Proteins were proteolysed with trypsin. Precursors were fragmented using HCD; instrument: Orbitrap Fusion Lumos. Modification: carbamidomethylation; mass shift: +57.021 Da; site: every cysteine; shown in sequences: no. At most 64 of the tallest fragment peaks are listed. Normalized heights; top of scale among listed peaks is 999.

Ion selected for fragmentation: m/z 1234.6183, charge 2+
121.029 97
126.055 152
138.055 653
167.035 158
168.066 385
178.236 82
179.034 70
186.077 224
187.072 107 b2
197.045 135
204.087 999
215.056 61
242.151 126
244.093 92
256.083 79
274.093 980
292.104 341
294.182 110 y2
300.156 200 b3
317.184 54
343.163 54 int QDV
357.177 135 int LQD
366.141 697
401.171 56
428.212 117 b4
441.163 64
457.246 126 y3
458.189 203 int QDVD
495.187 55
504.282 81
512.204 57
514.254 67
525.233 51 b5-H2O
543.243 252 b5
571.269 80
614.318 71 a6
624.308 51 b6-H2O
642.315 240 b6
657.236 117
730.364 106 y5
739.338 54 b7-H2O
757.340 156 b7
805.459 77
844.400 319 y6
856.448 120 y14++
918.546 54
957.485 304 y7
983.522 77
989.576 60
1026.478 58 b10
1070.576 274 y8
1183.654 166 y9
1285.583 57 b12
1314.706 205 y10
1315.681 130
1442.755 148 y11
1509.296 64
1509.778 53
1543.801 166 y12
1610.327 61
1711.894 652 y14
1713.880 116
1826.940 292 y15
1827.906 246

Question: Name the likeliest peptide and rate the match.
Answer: DALQDVDPATQMLLLNCLYFK
Reliability: secure, 99%

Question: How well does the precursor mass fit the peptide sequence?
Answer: theoretical_mz=1234.6136; error=+3.8 ppm.